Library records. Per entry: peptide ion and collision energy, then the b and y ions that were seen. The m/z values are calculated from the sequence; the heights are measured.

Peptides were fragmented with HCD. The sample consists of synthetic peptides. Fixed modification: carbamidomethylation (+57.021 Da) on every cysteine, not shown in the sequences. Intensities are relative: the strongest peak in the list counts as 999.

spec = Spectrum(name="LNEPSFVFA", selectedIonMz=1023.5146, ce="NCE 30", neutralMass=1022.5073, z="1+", mz=[934.467,796.388,787.398,688.330,667.345,541.262,483.260,454.230,357.177,336.192,237.123,228.134], intensity=[180,60,959,669,999,240,60,100,859,80,320,599], annotation=["b8","y7","b7","b6","y6","b5","y4","b4","b3","y3","y2","b2"])

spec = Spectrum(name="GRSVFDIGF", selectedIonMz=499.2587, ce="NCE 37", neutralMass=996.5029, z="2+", mz=[832.431,775.410,662.326,547.299,400.230,301.162,223.108,214.130,166.086], intensity=[80,50,999,40,40,20,220,20,410], annotation=["b8","b7","b6","b5","b4","b3","y2","b2","y1"])

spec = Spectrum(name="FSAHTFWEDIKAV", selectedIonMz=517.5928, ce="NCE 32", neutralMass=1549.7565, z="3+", mz=[1234.553,1121.469,1108.567,1007.520,877.399,860.451,702.351,691.320,674.372,658.835,545.329,544.251,443.204,439.203,430.302,317.218,272.629,235.108,189.123,118.086], intensity=[54,216,108,81,270,203,257,567,432,54,513,648,257,243,486,999,54,203,351,310], annotation=["b10","b9","y9","y8","b7","y7","y12(2+)","b6","y6","y11(2+)","y5","b5","b4","b7(2+)","y4","y3","b5(2+)","b2","y2","y1"])

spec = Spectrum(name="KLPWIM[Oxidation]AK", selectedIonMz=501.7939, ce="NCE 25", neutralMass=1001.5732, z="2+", mz=[874.486,856.475,761.401,664.349,478.269,437.746,381.204,365.185,242.186,147.113], intensity=[120,10,999,30,30,60,490,20,240,10], annotation=["y7","b7","y6","y5","y4","y7(2+)","y6(2+)","y3","b2","y1"])

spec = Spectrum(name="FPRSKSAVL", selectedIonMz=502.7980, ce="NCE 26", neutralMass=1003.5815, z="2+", mz=[873.494,774.426,703.389,616.357,437.251,429.264,401.230,387.716,352.198,231.170,132.102], intensity=[40,140,40,70,999,40,10,100,10,80,20], annotation=["b8","b7","b6","b5","b8(2+)","y8(2+)","b3","b7(2+)","b6(2+)","y2","y1"])

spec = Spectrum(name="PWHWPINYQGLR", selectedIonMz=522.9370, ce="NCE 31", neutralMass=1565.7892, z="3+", mz=[1146.605,960.526,931.457,863.473,750.389,735.375,704.330,642.336,636.346,607.278,573.806,547.764,480.767,473.283,466.232,421.198,409.211,352.669,345.224,318.677,304.142,288.203,284.139,175.119], intensity=[20,110,100,130,999,40,90,20,519,490,30,70,90,420,100,420,160,529,420,40,150,70,90,260], annotation=["y9","y8","b7","y7","y6","y11(2+)","b5","y10(2+)","y5","b4","y9(2+)","b8(2+)","y8(2+)","y4","b7(2+)","b3","b6(2+)","b5(2+)","y3","y5(2+)","b4(2+)","y2","b2","y1"])